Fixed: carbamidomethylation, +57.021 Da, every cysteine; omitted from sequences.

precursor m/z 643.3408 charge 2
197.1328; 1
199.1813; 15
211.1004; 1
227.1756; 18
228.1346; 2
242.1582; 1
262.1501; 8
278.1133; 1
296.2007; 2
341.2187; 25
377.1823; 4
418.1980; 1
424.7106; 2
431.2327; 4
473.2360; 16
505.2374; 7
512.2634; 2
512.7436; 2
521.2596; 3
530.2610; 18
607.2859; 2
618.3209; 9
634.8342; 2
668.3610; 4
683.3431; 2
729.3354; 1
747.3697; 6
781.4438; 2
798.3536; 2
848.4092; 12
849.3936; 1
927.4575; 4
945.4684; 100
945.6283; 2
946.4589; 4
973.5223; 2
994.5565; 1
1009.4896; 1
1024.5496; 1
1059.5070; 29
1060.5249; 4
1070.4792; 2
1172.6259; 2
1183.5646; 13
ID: LLNPTELQDSR 0.99
Formula: C54H92N16O20; Calculated mass: 1284.6674 Da; Bonds covered: 8 of 10; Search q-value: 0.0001; Protein match: methionine--tRNA ligase (CEY00_Acc06638, A0A2R6R235); Species: Actinidia chinensis; Precursor neutral mass: 1284.667 Da
Assigned peaks:
199.1813: a2
227.1756: b2
228.1346: int. LN
262.1501: y2
341.2187: b3
377.1823: y3
424.7106: y7^2
473.2360: y8^2
505.2374: y4
521.2596: y9-H2O^2
530.2610: y9^2
618.3209: y5
634.8342: precursor-NH3^2
668.3610: b6
747.3697: y6
781.4438: b7
848.4092: y7
927.4575: y8-H2O
945.4684: y8
1024.5496: b9
1059.5070: y9

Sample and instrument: Sample origin: Actinidia chinensis. Recorded for this sample: material: extracellular vesicles from pollen; treatment: germinated pollen; medium: germination medium (10% sucrose, boric acid, calcium nitrate). Protease used: trypsin. Recorded on TripleTOF 6600.